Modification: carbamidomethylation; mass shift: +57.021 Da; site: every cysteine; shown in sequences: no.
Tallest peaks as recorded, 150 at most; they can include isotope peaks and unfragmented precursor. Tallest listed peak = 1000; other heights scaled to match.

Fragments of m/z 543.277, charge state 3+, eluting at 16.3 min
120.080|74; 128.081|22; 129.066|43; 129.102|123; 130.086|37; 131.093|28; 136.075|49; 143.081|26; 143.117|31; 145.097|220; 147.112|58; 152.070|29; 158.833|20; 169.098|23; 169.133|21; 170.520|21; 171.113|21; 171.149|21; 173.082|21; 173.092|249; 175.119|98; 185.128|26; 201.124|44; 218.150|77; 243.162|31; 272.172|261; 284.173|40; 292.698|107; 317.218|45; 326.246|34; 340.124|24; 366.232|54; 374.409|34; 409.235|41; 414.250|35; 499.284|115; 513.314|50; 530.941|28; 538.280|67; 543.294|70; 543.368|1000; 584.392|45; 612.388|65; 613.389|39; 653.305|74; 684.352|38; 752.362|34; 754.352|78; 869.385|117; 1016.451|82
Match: RKEVVFDTDEHPR
Reliability: confident, 99%
Other possibilities: nothing close
Molecular formula: C70H110N22O23
Calculated monoisotopic mass: 1626.8114 Da
Explained intensity: 28%
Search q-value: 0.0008
Organism: Pseudoramibacter alactolyticus
Observed mass: 1626.809 Da
Order taken from the database: R1-E3
Peak annotations:
120.080: immonium F
175.119: y1
272.172: y2
409.235: y3
414.250: b3
513.314: b4
538.280: y4
584.392: a5
612.388: b5
613.389: b5 13C
653.305: y5
754.352: y6
869.385: y7
1016.451: y8

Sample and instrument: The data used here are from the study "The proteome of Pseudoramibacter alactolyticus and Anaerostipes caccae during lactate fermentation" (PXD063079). Species in the dataset: Anaerostipes caccae and Pseudoramibacter alactolyticus. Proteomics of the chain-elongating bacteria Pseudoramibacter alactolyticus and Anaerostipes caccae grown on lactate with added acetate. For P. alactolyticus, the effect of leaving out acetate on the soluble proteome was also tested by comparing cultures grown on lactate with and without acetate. Sample conditions: material: cells; time: mid-exponential phase. For digestion, trypsin was used. Mass spectrometer: Q Exactive. Fragmentation method: HCD.